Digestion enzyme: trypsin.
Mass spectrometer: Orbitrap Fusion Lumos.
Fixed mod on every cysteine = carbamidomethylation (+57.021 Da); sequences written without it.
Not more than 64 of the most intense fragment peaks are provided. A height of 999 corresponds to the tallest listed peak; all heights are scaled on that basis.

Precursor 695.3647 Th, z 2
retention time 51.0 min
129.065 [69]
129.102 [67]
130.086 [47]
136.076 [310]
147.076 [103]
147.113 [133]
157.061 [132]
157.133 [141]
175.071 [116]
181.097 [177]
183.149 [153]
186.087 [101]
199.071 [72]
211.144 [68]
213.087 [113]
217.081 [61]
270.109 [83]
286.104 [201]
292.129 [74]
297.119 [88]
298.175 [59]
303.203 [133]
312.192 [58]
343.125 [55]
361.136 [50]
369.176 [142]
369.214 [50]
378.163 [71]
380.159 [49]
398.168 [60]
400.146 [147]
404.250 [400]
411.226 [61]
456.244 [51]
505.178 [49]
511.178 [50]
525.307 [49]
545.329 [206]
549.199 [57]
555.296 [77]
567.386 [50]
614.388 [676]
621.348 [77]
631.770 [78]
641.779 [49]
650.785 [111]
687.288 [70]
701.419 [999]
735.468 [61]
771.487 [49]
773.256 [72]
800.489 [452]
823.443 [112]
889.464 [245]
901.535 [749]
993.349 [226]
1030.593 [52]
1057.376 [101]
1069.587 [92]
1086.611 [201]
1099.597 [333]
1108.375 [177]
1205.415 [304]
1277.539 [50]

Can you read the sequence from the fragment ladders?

For the precursor at m/z 695.3647 in charge state 2+, the neutral mass is 1388.715 Da.

The y-ion series, read from the C-terminus, with a start of 19.018 (water plus a proton):
y1 147.113: +128.095 = K
y ion 303.203: +156.090 = a mass that would fit R, or G + V
y ion 404.250: +101.047 = T
y ion 614.388: +210.138 = a mass that would fit L/I + P
y ion 701.419: +87.031 = S
y ion 800.489: +99.070 = V
y ion 901.535: +101.046 = T
y ion 1086.611: +185.076 = a mass that would fit A + N, or G + Q
Gap between the last y ion and the whole peptide (MH+): 303.11 = an unresolved gap

b ladder (N-terminus first), start = proton (1.007):
b2 175.071: +174.064 = a mass that would fit S + S
b ion 361.136: +186.065 = a mass that would fit W, or A + D, or E + G

The complement of y 1086.611 lies 129.05 from b 175.071: E
The complement of y 1086.611 lies 57.02 from b 361.136: G
The complement of y 901.535 lies 128.06 from b 361.136: Q

Reading, N- to C-terminus: <gap 174.064>EGQTVS<gap 210.138>T<gap 156.090>K (unresolved stretches are given as masses).

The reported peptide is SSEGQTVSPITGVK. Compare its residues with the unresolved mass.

Gap 174.064 -> SS (174.064)
Gap 210.138 -> PI (210.137)
Gap 156.090 -> GV (156.090)
Peptide mass: 1388.715 Da (calculated).

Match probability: 99%
Fragment assignments:
m/z 147.113: y(1) +K
m/z 303.203: y(3) +GV
m/z 404.250: y(4) +T
m/z 614.388: y(6) +PI
m/z 701.419: y(7) +S
m/z 800.489: y(8) +V
m/z 901.535: y(9) +T
m/z 1086.611: y(11) +GQ
m/z 175.071: b(2) +SS
m/z 361.136: b(4) +EG
m/z 129.102: y(1)-H2O
m/z 130.086: y(1)-NH3
m/z 1069.587: y(11)-NH3
m/z 157.061: b(2)-H2O
m/z 286.104: b(3)-H2O
m/z 343.125: b(4)-H2O
m/z 147.076: a(2)
m/z 183.149: int(PI-CO)
m/z 186.087: int(GQ)
m/z 199.071: int(SE-H2O)
m/z 211.144: int(PI)
m/z 217.081: int(SE)
m/z 298.175: int(SPI)
m/z 312.192: int(PIT)
m/z 369.214: int(PITG)